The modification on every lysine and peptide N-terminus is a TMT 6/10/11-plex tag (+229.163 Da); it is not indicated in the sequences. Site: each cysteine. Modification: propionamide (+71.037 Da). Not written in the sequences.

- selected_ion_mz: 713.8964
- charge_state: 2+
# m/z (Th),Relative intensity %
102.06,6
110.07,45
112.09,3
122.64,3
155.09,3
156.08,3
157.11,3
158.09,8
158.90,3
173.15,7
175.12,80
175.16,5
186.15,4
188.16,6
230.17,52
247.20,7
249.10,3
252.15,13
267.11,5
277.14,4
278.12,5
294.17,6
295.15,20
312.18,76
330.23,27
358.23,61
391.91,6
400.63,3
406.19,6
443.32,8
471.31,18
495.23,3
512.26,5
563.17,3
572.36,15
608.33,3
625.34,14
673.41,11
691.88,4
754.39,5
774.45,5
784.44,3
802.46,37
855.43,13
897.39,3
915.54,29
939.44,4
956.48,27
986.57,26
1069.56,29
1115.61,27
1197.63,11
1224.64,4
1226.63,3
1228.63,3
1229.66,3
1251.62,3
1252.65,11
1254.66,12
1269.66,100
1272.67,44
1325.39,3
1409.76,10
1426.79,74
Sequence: QITTELAEHR (firm, 99%)
Modified residues: only the fixed ones
Formula: C58[13C]4H104N17[15N]O20
Error: +0.3 ppm
Matched intensity: 71%
Protein: PH and SEC7 domain-containing protein 3 (Psd3, Q2PFD7)
Neutral mass: 1425.778 Da
Annotated peaks: immonium E at 102.06; immonium H at 110.07; immonium R-17 at 112.09; y1-18 at 157.11; y1-17 at 158.09; y1 at 175.12; tag ion at 230.17; EH-18 internal at 249.10; EH internal at 267.11; y2-18 at 294.17; y2-17 at 295.15; y2 at 312.18; a1 at 330.23; b1 at 358.23; a2 at 443.32; b2 at 471.31; y4-17 at 495.23; y4 at 512.26; b3 at 572.36; y5 at 625.34; b4 at 673.41; y6 at 754.39; b5-18 at 784.44; b5 at 802.46; y7 at 855.43; b6 at 915.54; y8-17 at 939.44; y8 at 956.48; b7 at 986.57; y9 at 1069.56; b8 at 1115.61; p at 1426.79

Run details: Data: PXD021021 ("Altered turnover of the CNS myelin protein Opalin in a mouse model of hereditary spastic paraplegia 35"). Biological source: Mus musculus. Conditions of this sample: material: brain myelin; mixed conditions: wild type and FA2H knockout at 6, 13 and 17 months. Digestion was done with trypsin. Instrument: LTQ Orbitrap Velos. The software merged each recognised isotope cluster into one peak at charge 1.